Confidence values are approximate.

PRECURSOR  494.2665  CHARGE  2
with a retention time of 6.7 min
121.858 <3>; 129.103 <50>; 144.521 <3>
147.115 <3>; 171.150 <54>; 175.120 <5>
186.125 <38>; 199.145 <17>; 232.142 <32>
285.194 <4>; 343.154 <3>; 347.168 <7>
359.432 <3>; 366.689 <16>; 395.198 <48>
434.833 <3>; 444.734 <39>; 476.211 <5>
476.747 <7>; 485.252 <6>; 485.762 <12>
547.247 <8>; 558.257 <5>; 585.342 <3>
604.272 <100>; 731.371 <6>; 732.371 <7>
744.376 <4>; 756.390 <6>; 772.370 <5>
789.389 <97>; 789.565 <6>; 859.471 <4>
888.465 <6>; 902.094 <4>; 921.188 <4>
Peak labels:
171.150  a2
175.120  y1
186.125  internal GK
199.145  b2
232.142  y2
285.194  internal VGK
347.168  y3
366.689  y7++
395.198  y8++
444.734  y9++
476.211  y4
547.247  y5
604.272  y6
732.371  y7
756.390  b8
772.370  y8-NH3
789.389  y8
888.465  y9
Best match: VVGKGAEDGR
Match confidence: 99%
Could also be: nothing close
Formula: C40H70N14O15; Calculated monoisotopic mass: 986.5145 Da; Precursor mass error: +4.0 ppm; Intensity explained: 79%; Backbone bonds with an ion: 9 of 9; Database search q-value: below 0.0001; Source protein: Clp protease ClpC (C3Y92_06035, A0A4P6HI48); Residues whose order the peaks leave open: none

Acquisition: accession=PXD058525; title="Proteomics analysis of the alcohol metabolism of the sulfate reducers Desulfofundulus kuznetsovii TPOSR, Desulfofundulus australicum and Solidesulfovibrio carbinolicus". Experimental condition: material: cells; genotype: wild type; treatment: electron donor: methanol; dose: 20 mM; medium: sulfate basal medium with cobalt and vitamin B12; time: mid-exponential phase. Proteins were subjected to digestion with trypsin. Instrument: Orbitrap Exploris 480, HCD.